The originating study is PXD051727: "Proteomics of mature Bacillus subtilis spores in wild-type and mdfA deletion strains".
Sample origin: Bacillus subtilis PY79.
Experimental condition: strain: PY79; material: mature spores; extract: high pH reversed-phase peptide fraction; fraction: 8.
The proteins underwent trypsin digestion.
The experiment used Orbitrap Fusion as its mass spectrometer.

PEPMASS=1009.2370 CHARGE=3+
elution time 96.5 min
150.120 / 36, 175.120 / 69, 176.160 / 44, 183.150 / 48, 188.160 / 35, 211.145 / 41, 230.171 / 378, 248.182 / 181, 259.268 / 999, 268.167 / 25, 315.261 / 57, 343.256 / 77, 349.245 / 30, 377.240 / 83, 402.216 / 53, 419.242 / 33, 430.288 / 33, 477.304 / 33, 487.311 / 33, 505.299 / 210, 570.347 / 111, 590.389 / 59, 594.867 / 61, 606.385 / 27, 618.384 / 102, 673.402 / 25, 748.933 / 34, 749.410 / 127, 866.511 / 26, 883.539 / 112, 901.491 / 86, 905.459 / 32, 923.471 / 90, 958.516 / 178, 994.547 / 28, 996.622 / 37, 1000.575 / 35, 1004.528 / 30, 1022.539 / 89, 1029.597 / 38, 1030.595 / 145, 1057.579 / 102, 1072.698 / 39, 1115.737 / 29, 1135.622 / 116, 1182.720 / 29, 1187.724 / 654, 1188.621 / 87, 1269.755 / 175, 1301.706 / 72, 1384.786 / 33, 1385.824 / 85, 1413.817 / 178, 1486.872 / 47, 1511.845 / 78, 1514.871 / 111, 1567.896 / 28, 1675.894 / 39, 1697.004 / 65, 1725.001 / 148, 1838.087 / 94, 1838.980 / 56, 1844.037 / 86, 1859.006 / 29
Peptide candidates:
1. [+229.1629]-FQLPK[+229.1629]DPETPIIMVGPGTGVAPFR	99%
Modified residues: a TMT 6/10/11-plex tag on the N-terminus and a TMT 6/10/11-plex tag on K5 | Monoisotopic mass: 3024.6876 Da | Backbone bonds with an ion: 14 of 23 | Source protein: Bifunctional cytochrome P450/NADPH--P450 reductase 1 (cypD, O08394) | Residues: 901-924 | Protein's organism: Bacillus subtilis | Measured neutral mass: 3024.689 Da
Peak labels: 175.120 y1+, 183.150 int(LP-CO), 211.145 int(LP), 230.171 whole tag, 268.167 int(VAP), 349.245 a1+, 377.240 b1+, 402.216 y3-NH3+, 419.242 y3+, 477.304 a2+, 505.299 b2+, 570.347 int(PK[+229.1629]D), 590.389 a3+, 618.384 b3+, 748.933 b9-H2O++, 901.491 y9+, 958.516 y10+, 1057.579 y11+, 1072.698 b5+, 1187.724 b6+, 1188.621 y12+, 1301.706 y13+, 1385.824 a8+, 1413.817 b8+, 1486.872 a9+, 1511.845 y15+, 1514.871 b9+, 1697.004 a11+, 1725.001 b11+, 1838.087 b12+, 1838.980 y18+